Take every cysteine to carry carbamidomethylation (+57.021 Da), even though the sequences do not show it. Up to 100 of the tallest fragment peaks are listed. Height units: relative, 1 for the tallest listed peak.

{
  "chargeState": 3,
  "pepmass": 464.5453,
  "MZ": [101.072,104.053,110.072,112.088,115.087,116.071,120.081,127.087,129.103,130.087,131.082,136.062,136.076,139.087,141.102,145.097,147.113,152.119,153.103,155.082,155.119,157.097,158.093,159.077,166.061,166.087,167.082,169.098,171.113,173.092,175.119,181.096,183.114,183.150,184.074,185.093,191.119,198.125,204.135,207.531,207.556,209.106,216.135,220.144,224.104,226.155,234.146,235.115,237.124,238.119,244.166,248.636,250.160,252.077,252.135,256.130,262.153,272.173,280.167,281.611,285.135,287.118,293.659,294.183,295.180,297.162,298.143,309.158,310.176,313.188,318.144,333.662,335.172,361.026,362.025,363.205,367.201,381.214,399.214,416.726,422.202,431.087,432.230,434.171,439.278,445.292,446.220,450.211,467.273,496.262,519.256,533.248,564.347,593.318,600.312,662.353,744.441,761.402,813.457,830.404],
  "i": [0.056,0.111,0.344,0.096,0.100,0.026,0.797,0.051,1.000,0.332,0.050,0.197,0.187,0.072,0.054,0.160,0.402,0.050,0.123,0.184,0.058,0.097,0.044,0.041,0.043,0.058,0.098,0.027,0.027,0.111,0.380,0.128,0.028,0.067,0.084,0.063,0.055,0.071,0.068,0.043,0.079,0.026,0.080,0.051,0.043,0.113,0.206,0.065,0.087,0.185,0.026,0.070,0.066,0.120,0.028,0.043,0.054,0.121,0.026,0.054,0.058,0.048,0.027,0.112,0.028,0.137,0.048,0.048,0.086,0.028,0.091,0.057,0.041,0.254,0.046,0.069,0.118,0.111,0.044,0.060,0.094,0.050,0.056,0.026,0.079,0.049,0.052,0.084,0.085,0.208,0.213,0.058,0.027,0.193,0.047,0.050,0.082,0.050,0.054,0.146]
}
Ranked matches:
- S(ph)PAAHSPAPPHSR	moderate, 80%
- SPAAHS(ph)PAPPHSR	very weak, 20%
Same sequence; the site is what is uncertain.
Protein match: Tetratricopeptide repeat protein 15 (NCU04498, V5IP18)
Position in protein: 90-102
Organism: Neurospora crassa
Precursor neutral mass: 1390.614 Da
Marked peaks for the first candidate: 110.072 = imm. H, 112.088 = imm. R-NH3, 158.093 = y1-NH3, 167.082 = b2-H3PO4, 175.119 = y1, 238.119 = b3-H3PO4, 248.636 = y4^2+, 262.153 = y2, 297.162 = y5^2+, 309.158 = b4-H3PO4, 399.214 = y3, 446.220 = b5-H3PO4, 496.262 = y4, 533.248 = b6-H3PO4, 593.318 = y5, 761.402 = y7

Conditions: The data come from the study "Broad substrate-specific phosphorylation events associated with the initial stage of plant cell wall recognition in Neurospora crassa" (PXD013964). The biological material was derived from Neurospora crassa. The digesting enzyme was trypsin. The measurements were made on Q Exactive.